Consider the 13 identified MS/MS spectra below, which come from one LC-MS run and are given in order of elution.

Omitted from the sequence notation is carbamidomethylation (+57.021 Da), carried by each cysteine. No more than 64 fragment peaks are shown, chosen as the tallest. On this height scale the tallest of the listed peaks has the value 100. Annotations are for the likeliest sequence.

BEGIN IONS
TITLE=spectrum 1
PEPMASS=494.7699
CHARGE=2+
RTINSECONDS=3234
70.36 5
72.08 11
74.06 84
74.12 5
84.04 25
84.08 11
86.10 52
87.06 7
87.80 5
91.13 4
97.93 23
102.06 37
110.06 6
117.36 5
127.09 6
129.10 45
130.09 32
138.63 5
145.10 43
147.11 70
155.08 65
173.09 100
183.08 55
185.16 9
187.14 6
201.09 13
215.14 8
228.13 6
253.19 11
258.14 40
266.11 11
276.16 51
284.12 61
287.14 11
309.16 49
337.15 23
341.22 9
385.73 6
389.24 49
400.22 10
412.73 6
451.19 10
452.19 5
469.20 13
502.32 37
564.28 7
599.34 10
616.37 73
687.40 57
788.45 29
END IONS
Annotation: 173.09 (a2) | 74.06 (immonium T) | 616.37 (y5) | 147.11 (y1) | 284.12 (b3-H2O) | 687.40 (y6) | 183.08 (b2-H2O) | 86.10 (immonium L/I) | 276.16 (y2) | 389.24 (y3) | 129.10 (y1-H2O) | 258.14 (y2-H2O) | 102.06 (a1) | 502.32 (y4) | 130.09 (y1-NH3) | 788.45 (y7) | 84.04 (immonium E-H2O) | 201.09 (b2) | 469.20 (b5-H2O) | 287.14 (int. TAN) | 84.08 (immonium K-NH3) | 599.34 (y5-NH3) | 400.22 (int. TANL) | 341.22 (int. NLL) | 87.06 (immonium N) | 385.73 (y7-H2O 2+) | 228.13 (int. NL)
Candidate: EATANLLEK
ID confidence: confident, 99%
Modifications: none; Matched intensity: 75%; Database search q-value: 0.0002

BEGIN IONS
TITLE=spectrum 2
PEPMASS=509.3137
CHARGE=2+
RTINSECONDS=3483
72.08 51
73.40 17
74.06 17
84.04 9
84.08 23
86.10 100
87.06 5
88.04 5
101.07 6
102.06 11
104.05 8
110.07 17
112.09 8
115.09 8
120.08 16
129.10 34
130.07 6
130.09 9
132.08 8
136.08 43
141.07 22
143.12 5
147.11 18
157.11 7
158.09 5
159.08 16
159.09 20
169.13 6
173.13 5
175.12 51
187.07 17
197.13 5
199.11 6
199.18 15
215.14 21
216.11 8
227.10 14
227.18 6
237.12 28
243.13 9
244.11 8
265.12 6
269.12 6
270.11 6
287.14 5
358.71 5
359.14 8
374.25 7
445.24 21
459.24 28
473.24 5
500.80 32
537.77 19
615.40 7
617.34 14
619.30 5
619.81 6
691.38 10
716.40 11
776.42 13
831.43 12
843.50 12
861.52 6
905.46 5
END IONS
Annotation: 86.10 (immonium L/I) | 175.12 (y1) | 72.08 (immonium V) | 500.80 (precursor-NH3 2+) | 120.08 (immonium F) | 843.50 (b7) | 102.06 (immonium E) | 84.04 (immonium E-H2O) | 112.09 (immonium R-NH3) | 157.11 (y1-H2O) | 615.40 (b5) | 861.52 (y7) | 158.09 (y1-NH3) | 287.14 (y2-NH3)
Candidate: RLVVFVER
ID confidence: probable, 90%
Modifications: none; Matched intensity: 34%; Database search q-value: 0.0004

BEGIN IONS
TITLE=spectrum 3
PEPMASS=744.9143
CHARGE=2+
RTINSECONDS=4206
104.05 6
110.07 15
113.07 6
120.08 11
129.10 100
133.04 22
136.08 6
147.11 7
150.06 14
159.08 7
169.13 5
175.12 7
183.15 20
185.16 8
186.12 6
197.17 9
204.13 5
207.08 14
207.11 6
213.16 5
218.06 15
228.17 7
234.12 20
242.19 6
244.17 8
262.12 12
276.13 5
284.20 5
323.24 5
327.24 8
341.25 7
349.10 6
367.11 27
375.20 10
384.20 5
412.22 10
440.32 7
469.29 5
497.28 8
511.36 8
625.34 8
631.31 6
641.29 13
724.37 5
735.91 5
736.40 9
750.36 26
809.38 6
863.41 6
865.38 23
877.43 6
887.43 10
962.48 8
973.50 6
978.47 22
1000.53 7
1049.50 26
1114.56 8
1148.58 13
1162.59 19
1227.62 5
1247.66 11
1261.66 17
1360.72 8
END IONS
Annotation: 129.10 (y1-H2O) | 1148.58 (y11) | 1247.66 (y12) | 736.40 (precursor-NH3 2+) | 962.48 (y9) | 1360.72 (y13) | 341.25 (b3) | 147.11 (y1) | 863.41 (y8) | 242.19 (b2) | 186.12 (y2-H2O) | 735.91 (precursor-H2O 2+) | 204.13 (y2) | 323.24 (b3-H2O)
Candidate: KLVSVVDELNSTGK
ID confidence: probable, 85%
Other candidates: none of these - unlikely, 15%
Modifications: none; Matched intensity: 27%; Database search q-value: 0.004
Likely also present: KVVLALDGSVNSMR, 2+, precursor 744.91. Ions: 175.12 (y1) | 228.17 (b2) | 327.24 (b3) | 440.32 (b4) | 511.36 (b5) | 750.36 (y7) | 865.38 (y8) | 978.47 (y9) | 1049.50 (y10) | 1162.59 (y11) | 1261.66 (y12)

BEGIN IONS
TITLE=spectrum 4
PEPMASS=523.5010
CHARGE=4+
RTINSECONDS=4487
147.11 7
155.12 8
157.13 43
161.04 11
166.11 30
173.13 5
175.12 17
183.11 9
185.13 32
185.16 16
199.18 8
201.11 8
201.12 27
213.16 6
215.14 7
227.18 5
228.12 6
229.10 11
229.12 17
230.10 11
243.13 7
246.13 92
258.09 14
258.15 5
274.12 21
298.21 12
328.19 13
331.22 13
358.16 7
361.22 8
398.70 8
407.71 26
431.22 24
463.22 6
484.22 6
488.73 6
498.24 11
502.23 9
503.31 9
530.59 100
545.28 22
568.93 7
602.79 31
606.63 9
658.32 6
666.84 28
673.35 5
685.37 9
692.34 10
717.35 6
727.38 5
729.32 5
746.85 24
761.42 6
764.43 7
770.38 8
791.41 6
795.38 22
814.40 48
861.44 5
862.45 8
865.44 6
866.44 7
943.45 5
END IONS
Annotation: 530.59 (y13 3+) | 246.13 (a2) | 157.13 (int. AI-CO) | 185.13 (int. AI) | 602.79 (y10 2+) | 166.11 (y2 2+) | 666.84 (y11 2+) | 201.12 (int. LD-CO) | 746.85 (y12 2+) | 431.22 (y7 2+) | 795.38 (y13 2+) | 545.28 (y9 2+) | 274.12 (b2) | 175.12 (y1) | 229.12 (int. LD) | 258.09 (int. PC) | 331.22 (y2) | 498.24 (y12 3+) | 230.10 (int. PC-CO) | 502.23 (b4) | 606.63 (y15 3+) | 199.18 (int. IL-CO) | 568.93 (y14 3+) | 488.73 (y8 2+) | 658.32 (y11-NH3 2+) | 484.22 (b4-H2O) | 729.32 (int. PCKDID) | 861.44 (y7) | 227.18 (int. IL)
Candidate: CILDPCKDIDCAAIDRR
ID confidence: confident, 99%
Modifications: only the fixed ones; Matched intensity: 66%; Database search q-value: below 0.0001

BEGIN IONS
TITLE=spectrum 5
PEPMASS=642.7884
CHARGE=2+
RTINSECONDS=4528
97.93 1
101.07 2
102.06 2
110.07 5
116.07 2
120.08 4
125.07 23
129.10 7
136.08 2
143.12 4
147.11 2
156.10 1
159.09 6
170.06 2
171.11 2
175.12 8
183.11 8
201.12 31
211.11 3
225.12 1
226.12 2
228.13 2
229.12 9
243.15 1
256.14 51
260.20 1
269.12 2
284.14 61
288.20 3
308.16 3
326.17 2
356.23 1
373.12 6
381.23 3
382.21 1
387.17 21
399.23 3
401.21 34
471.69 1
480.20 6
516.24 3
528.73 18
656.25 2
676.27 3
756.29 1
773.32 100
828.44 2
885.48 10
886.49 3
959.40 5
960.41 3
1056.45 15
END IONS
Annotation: 773.32 (y6) | 284.14 (int. PW) | 256.14 (int. PW-CO) | 401.21 (y3) | 201.12 (a2) | 387.17 (y6 2+) | 528.73 (y8 2+) | 1056.45 (y8) | 229.12 (b2) | 175.12 (y1) | 373.12 (int. PCD) | 159.09 (immonium W) | 480.20 (y7 2+) | 959.40 (y7) | 308.16 (b3-H2O) | 211.11 (b2-H2O) | 676.27 (y5) | 516.24 (y4) | 656.25 (int. PWPCD) | 102.06 (a1) | 326.17 (b3) | 471.69 (y7-NH3 2+) | 756.29 (y6-NH3)
Candidate: EVPWPCDPER
ID confidence: confident, 99%
Modifications: only the fixed ones; Matched intensity: 79%; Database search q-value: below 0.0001

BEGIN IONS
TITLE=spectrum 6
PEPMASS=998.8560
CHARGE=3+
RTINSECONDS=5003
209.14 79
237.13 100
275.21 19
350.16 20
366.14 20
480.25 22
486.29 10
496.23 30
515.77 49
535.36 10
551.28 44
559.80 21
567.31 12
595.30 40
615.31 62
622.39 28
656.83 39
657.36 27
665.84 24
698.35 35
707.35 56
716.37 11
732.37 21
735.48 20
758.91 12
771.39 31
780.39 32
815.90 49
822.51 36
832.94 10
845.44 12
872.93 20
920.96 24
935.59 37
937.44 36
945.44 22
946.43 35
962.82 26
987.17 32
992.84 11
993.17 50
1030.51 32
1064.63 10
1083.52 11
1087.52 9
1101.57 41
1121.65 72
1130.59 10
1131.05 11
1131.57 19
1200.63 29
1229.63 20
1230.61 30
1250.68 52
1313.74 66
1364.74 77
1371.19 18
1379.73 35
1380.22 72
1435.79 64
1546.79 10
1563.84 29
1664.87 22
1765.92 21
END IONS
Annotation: 237.13 (b2) | 209.14 (a2) | 1364.74 (y12) | 1121.65 (y10) | 1435.79 (y13) | 615.31 (b11 2+) | 707.35 (b13-H2O 2+) | 1250.68 (y11) | 993.17 (precursor-NH3 3+) | 515.77 (b9 2+) | 815.90 (b15 2+) | 551.28 (b10 2+) | 1101.57 (b10) | 595.30 (b5) | 656.83 (b12-H2O 2+) | 935.59 (y8) | 937.44 (b17 2+) | 822.51 (y7) | 1379.73 (y25 2+) | 1030.51 (b9) | 780.39 (b14 2+) | 771.39 (b14-H2O 2+) | 496.23 (b4) | 1230.61 (b23 2+) | 1563.84 (y14) | 1200.63 (y22 2+) | 622.39 (y5) | 665.84 (b12 2+) | 480.25 (b8 2+) | 1664.87 (y15) | 1765.92 (y16) | 732.37 (b6) | 350.16 (b3-H2O) | 735.48 (y6) | 1229.63 (b11) | 872.93 (b16 2+) | 275.21 (y2) | 1371.19 (y25-NH3 2+) | 567.31 (a5) | 845.44 (b7) | 992.84 (precursor-H2O 3+) | 716.37 (b13 2+) | 1546.79 (y14-NH3) | 1064.63 (y9) | 535.36 (y4) | 832.94 (y15 2+)
Candidate: HVMQVHLNAAQTTQANEGELSLSFLKK
ID confidence: confident, 99%
Modifications: none; Matched intensity: 77%; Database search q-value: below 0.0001

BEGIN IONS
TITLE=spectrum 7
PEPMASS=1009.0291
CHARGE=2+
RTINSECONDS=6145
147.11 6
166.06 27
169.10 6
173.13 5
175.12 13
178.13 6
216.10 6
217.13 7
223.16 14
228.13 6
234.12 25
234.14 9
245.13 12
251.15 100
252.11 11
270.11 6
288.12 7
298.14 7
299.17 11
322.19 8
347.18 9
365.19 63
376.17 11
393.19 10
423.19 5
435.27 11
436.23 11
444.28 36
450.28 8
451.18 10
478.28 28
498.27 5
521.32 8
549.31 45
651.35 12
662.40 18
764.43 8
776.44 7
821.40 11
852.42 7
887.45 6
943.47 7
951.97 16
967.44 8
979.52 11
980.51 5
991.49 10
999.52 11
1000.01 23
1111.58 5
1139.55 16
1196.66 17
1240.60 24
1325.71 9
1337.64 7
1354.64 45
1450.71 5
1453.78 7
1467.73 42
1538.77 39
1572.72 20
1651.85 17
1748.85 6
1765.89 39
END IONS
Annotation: 251.15 (b2) | 365.19 (b3) | 549.31 (b5) | 1354.64 (y11) | 1467.73 (y12) | 1538.77 (y13) | 1765.89 (y15) | 478.28 (b4) | 1240.60 (y10) | 1000.01 (precursor-NH3 2+) | 662.40 (b6) | 1651.85 (y14) | 951.97 (y16 2+) | 1139.55 (y9) | 223.16 (a2) | 175.12 (y1) | 651.35 (y5) | 435.27 (y3) | 999.52 (precursor-H2O 2+) | 436.23 (int. HNLA) | 979.52 (y8) | 252.11 (int. HN) | 299.17 (int. NLA) | 347.18 (b3-H2O) | 521.32 (a5) | 764.43 (y6) | 450.28 (a4) | 322.19 (y2) | 776.44 (b7) | 943.47 (y16-NH3 2+) | 228.13 (int. NL) | 216.10 (int. NT) | 1748.85 (y15-NH3) | 1450.71 (y12-NH3)
Candidate: IHNLALNTCSQLSELFR as its M+1 isotope
ID confidence: probable, 90%
Modifications: only the fixed ones; Matched intensity: 69%

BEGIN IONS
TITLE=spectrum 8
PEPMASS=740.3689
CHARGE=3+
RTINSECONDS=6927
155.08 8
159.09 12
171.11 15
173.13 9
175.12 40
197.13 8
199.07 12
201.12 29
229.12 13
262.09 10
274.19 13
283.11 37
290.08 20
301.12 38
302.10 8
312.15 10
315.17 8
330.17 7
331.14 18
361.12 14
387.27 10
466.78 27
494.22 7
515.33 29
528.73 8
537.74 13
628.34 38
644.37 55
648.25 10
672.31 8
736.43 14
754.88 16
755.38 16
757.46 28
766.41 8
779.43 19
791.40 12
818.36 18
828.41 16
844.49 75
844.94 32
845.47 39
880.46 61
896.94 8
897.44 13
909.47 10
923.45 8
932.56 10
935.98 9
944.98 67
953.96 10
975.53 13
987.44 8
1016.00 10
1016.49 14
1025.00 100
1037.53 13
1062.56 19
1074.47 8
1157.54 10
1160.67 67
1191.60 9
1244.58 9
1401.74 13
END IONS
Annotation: 1025.00 (y17 2+) | 844.49 (y7) | 944.98 (y16 2+) | 880.46 (y15 2+) | 644.37 (y5) | 175.12 (y1) | 844.94 (y14 2+) | 201.12 (int. SI) | 515.33 (y4) | 757.46 (y6) | 290.08 (int. CE) | 1062.56 (y9) | 779.43 (y13 2+) | 331.14 (b3) | 818.36 (b7) | 171.11 (b2) | 361.12 (int. CEA) | 1016.49 (y17-NH3 2+) | 975.53 (y8) | 1401.74 (y12) | 274.19 (y2) | 262.09 (int. CE-CO) | 312.15 (int. LES-H2O) | 1157.54 (b10) | 1016.00 (y17-H2O 2+) | 387.27 (y3) | 173.13 (int. SI-CO) | 935.98 (y16-H2O 2+) | 1244.58 (b11) | 1191.60 (y10) | 330.17 (int. LES)
Candidate: GICEAMRPLESMSIEQLVR
ID confidence: confident, 99%
Modifications: only the fixed ones; Matched intensity: 60%; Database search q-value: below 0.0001

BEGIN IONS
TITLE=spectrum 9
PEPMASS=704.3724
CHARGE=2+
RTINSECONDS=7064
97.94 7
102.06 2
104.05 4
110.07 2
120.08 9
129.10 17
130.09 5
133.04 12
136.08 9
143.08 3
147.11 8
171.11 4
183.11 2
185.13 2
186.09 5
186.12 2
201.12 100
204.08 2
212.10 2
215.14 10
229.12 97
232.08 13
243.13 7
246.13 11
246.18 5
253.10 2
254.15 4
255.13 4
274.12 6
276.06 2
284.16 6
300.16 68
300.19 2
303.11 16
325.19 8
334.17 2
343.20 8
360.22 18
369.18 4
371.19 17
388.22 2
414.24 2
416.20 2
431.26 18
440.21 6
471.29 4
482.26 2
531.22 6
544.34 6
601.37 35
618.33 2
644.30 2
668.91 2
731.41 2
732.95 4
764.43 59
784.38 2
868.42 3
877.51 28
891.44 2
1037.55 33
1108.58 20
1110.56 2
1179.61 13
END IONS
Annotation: 201.12 (a2) | 229.12 (b2) | 300.16 (b3) | 764.43 (y7) | 601.37 (y6) | 1037.55 (y9) | 877.51 (y8) | 1108.58 (y10) | 360.22 (y3) | 431.26 (y4) | 371.19 (b4) | 129.10 (y1-H2O) | 303.11 (int. AAC) | 232.08 (int. AC) | 1179.61 (y11) | 133.04 (immonium C(cam)) | 246.13 (int. CI-CO) | 136.08 (immonium Y) | 147.11 (y1) | 343.20 (y3-NH3) | 274.12 (int. CI) | 544.34 (y5) | 531.22 (b5) | 246.18 (y2) | 130.09 (y1-NH3) | 186.09 (int. AN) | 171.11 (int. GL) | 143.08 (int. AA) | 414.24 (y4-NH3) | 204.08 (int. AC-CO) | 644.30 (b6) | 185.13 (int. LA) | 416.20 (int. LAAC) | 334.17 (int. IYG)
Candidate: DLAACIYGLANVK
ID confidence: probable, 90%
Modifications: only the fixed ones; Matched intensity: 85%; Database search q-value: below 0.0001

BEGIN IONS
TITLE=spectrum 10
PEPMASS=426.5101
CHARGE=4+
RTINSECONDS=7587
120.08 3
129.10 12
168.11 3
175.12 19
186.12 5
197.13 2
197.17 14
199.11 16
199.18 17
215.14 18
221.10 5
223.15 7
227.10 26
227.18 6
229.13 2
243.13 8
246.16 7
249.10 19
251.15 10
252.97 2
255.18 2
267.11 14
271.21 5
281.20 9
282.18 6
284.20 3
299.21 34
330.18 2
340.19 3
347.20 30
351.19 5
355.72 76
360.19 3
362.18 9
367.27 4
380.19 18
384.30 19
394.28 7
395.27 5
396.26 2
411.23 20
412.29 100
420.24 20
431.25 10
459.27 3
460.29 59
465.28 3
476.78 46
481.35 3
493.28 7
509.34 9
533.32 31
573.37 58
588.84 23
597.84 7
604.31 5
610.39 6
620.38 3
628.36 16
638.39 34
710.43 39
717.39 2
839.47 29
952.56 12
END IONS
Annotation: 412.29 (b4) | 355.72 (y6 2+) | 460.29 (y4) | 573.37 (y5) | 476.78 (y8 2+) | 710.43 (y6) | 638.39 (b6) | 299.21 (b3) | 533.32 (y9 2+) | 347.20 (y3) | 839.47 (y7) | 227.10 (int. PE) | 588.84 (y10-H2O 2+) | 420.24 (y7 2+) | 411.23 (y7-H2O 2+) | 384.30 (a4) | 175.12 (y1) | 249.10 (int. EH-H2O) | 380.19 (int. LEH) | 215.14 (int. LT) | 199.18 (int. LL-CO) | 199.11 (int. PE-CO) | 267.11 (int. EH) | 952.56 (y8) | 251.15 (int. HL) | 431.25 (y11 3+) | 509.34 (b5) | 281.20 (b3-H2O) | 362.18 (int. LEH-H2O) | 243.13 (int. EI) | 246.16 (y2) | 223.15 (int. HL-CO) | 597.84 (y10 2+) | 493.28 (int. ILEH) | 394.28 (b4-H2O) | 227.18 (int. LL) | 610.39 (a6) | 282.18 (b3-NH3) | 395.27 (b4-NH3) | 186.12 (b2) | 271.21 (a3) | 168.11 (b2-H2O) | 340.19 (int. LPE) | 481.35 (a5) | 284.20 (int. GLL) | 465.28 (int. HLLT) | 620.38 (b6-H2O) | 255.18 (b5 2+) | 330.18 (y3-NH3) | 197.13 (int. LT-H2O) | 229.13 (y2-NH3)
Candidate: KGLLPEILEHLLTAR
ID confidence: confident, 99%
Modifications: none; Matched intensity: 92%; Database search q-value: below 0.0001

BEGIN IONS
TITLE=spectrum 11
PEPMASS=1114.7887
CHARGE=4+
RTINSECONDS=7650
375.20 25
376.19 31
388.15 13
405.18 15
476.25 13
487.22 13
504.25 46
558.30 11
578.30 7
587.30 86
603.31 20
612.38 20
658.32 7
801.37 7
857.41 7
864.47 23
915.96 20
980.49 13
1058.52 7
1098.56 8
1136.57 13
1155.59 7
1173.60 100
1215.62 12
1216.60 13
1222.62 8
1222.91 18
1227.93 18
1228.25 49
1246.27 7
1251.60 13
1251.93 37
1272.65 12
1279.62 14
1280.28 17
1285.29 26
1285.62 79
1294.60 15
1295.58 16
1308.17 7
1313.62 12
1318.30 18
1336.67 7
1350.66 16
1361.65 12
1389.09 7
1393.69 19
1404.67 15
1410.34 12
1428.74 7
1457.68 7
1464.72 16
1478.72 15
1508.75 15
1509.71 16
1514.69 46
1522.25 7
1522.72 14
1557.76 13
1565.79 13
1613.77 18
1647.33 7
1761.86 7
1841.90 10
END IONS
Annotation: 1173.60 (y10) | 587.30 (y10 2+) | 1285.62 (y33 3+ isotope) | 1228.25 (y31 3+ isotope) | 504.25 (b4) | 1251.93 (y32 3+ isotope) | 376.19 (int. FEV) | 1285.29 (y33 3+) | 375.20 (b3) | 864.47 (y7) | 603.31 (b5) | 612.38 (y5) | 1393.69 (y12) | 1318.30 (y34 3+) | 1227.93 (y31 3+) | 1464.72 (y13) | 1404.67 (b23 2+) | 1508.75 (y26 2+) | 405.18 (int. QFE) | 487.22 (b4-NH3) | 1251.60 (y32 3+) | 476.25 (a4) | 1215.62 (y21 2+) | 1410.34 (y36 3+) | 1155.59 (y10-H2O) | 578.30 (y10-H2O 2+) | 1428.74 (y25 2+) | 1336.67 (y11)
Candidate: VQFEVTACDNYLCLEALSLRDYFLAAGYPPDHDKHTVK
ID confidence: probable, 90%
Modifications: only the fixed ones; Matched intensity: 62%; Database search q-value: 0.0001

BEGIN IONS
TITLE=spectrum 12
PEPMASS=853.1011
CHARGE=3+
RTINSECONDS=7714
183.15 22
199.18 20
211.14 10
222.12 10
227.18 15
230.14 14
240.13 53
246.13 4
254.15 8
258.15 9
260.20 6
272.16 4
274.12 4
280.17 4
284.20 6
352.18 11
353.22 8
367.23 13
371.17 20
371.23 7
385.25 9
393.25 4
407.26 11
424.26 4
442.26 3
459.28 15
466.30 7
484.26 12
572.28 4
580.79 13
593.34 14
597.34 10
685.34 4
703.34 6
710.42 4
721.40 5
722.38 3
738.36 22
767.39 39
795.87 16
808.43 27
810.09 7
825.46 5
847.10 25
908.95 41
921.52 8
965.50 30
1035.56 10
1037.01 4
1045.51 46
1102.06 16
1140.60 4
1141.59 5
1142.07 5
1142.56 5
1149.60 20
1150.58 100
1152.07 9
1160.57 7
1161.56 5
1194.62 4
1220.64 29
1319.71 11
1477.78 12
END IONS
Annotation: 1150.58 (y20 2+) | 240.13 (b2-H2O) | 1045.51 (y18 2+) | 908.95 (y16 2+) | 767.39 (y20 3+) | 965.50 (y17 2+) | 847.10 (precursor-H2O 3+) | 183.15 (int. PL-CO) | 738.36 (y13 2+) | 371.17 (int. PLC) | 199.18 (int. IL-CO) | 795.87 (y14 2+) | 1102.06 (y19 2+) | 227.18 (int. IL) | 459.28 (y4) | 230.14 (y4 2+) | 580.79 (y10 2+) | 484.26 (int. PLCI) | 352.18 (y6 2+) | 597.34 (int. PLCIL) | 211.14 (int. PL) | 258.15 (b2) | 1160.57 (y10) | 810.09 (y21 3+) | 703.34 (y6) | 1142.56 (y10-H2O) | 1141.59 (y20-H2O 2+) | 1142.07 (y20-NH3 2+) | 1037.01 (y18-NH3 2+) | 274.12 (int. LC) | 572.28 (y10-NH3 2+) | 710.42 (int. PLCILI) | 246.13 (int. LC-CO) | 685.34 (y6-H2O)
Candidate: EKPLCILIDSLDQLTDEDGARR
ID confidence: probable, 90%
Modifications: only the fixed ones; Matched intensity: 70%; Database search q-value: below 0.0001

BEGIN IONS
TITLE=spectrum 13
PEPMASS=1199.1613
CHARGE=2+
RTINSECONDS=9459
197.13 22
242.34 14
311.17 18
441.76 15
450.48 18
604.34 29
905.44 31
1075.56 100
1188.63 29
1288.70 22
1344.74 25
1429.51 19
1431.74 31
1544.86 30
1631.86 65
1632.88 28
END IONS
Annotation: 1075.56 (y9) | 1631.86 (y15) | 1431.74 (y13) | 905.44 (y7) | 1544.86 (y14) | 1188.63 (y10) | 604.34 (y5) | 1344.74 (y12) | 197.13 (int. PV) | 311.17 (b3)
Candidate: VNPVLATASLSGVLGLWDLSTQR
ID confidence: probable, 90%
Modifications: none; Matched intensity: 77%; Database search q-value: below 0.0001

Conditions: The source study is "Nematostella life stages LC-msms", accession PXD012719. The sample was sourced from Nematostella vectensis. Peptides were produced with trypsin as the protease. Tandem mass spectra were obtained on Q Exactive by means of HCD fragmentation.